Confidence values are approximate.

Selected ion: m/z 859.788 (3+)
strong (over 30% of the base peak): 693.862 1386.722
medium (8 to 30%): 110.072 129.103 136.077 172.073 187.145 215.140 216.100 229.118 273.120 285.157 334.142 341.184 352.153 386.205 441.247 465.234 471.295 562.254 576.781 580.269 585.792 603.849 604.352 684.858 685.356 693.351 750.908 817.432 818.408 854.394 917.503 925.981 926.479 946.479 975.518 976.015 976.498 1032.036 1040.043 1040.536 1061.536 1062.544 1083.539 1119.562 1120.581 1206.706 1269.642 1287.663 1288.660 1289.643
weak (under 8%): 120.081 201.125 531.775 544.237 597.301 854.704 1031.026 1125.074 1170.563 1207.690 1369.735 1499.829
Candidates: {"LTNGIEVTSYIPGIGHNLQEHSVV": "strong"}
PTMs: none
Elemental formula: C114H181N31O37
Explained intensity: 67%
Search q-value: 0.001
Measured neutral mass: 2576.342 Da
Identified fragments: 1386.722 [y13], 693.862 [y13 2+], 926.479 [y17 2+ isotope], 386.205 [b4], 1040.536 [y19 2+ isotope], 187.145 [a2], 215.140 [b2], 285.157 [internal NGI], 1119.562 [y10], 976.015 [y18 2+ isotope], 925.981 [y17 2+], 136.077 [imm. Y], 1062.544 [y9], 172.073 [internal NG], 334.142 [internal TSY-H2O], 1289.643 [y12], 1040.043 [y19 2+], 1288.660 [b12], 1061.536 [b10-NH3], 273.120 [internal TNG], 352.153 [internal TSY], 441.247 [y4], 685.356 [y13-NH3 2+], 818.408 [b16-NH3 2+], 216.100 [internal TN], 229.118 [internal EV], 975.518 [y18 2+], 684.858 [y13-H2O 2+], 465.234 [internal TSYI], 110.072 [imm. H], 201.125 [internal VT], 531.775 [y9 2+], 1125.074 [y21 2+], 1031.026 [y19-H2O 2+], 1499.829 [y14]

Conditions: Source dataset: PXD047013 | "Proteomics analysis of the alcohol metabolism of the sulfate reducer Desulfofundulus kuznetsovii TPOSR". organism=Desulfofundulus sp. TPOSR. Experimental condition: strain: TPOSR (DSM 110707); genome: GCF_011393055.1; material: cells; treatment: lactate (20 mM) as electron donor; time: mid-exponential phase. Digested with trypsin. Note that the data were acquired on Orbitrap Exploris 480 with HCD fragmentation.